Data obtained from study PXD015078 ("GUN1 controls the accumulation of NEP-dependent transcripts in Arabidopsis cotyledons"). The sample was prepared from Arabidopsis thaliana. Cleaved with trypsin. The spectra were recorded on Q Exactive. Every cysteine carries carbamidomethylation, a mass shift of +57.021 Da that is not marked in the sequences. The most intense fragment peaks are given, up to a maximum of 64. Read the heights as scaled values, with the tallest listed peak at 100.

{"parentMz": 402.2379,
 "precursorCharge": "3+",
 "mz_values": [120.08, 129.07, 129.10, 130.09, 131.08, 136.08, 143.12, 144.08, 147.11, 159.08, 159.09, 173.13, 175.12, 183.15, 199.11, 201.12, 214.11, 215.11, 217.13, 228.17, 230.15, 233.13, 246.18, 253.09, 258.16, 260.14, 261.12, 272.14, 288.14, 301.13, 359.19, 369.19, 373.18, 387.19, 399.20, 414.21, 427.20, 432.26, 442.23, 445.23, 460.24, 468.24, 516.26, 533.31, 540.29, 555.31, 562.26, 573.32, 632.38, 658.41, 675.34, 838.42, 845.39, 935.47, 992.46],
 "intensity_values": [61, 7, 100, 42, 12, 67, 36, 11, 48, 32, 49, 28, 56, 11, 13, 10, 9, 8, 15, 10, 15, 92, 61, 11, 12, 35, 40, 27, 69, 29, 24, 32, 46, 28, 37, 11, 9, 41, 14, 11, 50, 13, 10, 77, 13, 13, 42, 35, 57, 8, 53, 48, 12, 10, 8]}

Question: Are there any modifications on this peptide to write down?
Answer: None to report.

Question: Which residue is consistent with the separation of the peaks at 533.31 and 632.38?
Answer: The gap equals 99.07 and corresponds to valine (V), which has a residue mass of 99.07.

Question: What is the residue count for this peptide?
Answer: Residue count: 10.

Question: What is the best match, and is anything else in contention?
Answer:
1. TKETIVTWVK (0.99)

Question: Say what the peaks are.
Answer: 129.10 -> y1-H2O, 130.09 -> y1-NH3, 147.11 -> y1, 159.09 -> W immonium, 228.17 -> y2-H2O, 230.15 -> b2, 246.18 -> y2, 359.19 -> b3, 432.26 -> y3, 442.23 -> b4-H2O, 460.24 -> b4, 533.31 -> y4, 555.31 -> b5-H2O, 573.32 -> b5, 632.38 -> y5